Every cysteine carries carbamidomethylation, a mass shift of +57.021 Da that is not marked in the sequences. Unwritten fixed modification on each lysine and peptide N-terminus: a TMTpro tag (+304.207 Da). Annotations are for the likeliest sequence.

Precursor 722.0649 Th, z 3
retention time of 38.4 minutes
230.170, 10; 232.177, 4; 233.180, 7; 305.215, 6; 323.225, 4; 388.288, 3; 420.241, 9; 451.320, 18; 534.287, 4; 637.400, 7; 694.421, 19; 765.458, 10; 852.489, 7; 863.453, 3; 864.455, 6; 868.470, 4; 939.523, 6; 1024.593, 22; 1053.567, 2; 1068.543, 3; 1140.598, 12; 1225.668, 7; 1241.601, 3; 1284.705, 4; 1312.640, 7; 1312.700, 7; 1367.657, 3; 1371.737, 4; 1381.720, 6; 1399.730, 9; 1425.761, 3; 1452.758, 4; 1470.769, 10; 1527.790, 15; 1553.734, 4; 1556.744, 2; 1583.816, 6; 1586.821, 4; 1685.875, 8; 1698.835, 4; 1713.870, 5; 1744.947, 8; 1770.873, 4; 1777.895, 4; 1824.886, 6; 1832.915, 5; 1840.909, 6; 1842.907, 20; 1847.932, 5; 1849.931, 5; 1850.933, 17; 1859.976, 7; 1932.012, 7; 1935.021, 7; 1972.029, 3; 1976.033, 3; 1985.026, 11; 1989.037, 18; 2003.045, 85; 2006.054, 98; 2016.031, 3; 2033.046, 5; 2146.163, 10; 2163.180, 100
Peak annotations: cleaved tag at 305.215; b1 at 420.241; y1 at 451.320; y2 at 637.400; y3 at 694.421; y4 at 765.458; y5 at 852.489; y6 at 939.523; b4 at 1024.593; y7 at 1053.567; y8 at 1140.598; b6 at 1225.668; a7 at 1284.705; y10 at 1312.640; b7 at 1312.700; a8 at 1371.737; b8-H2O at 1381.720; b8 at 1399.730; b9-H2O at 1452.758; b9 at 1470.769; b10 at 1527.790; a11 at 1685.875; b11 at 1713.870; y11 at 1744.947
Suggested sequence: DKGDSNSSAGWK
Conf.: confident, 99%
Formula: C75[13C]21H153N19[15N]6O30 | Theoretical neutral mass: 2163.1742 Da | Mass error: -0.6 ppm | Share of listed intensity explained: 30% | Cleavages seen: 10 of 11 | Observed mass: 2163.173 Da | Residues the ladder does not order: G3-D4

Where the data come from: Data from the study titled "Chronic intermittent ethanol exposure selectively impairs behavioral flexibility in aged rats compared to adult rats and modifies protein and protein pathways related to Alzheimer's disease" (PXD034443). The material is from Rattus norvegicus. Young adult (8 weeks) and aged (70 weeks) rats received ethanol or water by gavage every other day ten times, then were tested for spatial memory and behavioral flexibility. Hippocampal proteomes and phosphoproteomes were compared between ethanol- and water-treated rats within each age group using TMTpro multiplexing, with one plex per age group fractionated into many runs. The protease here was trypsin. Spectra were acquired on Q Exactive HF.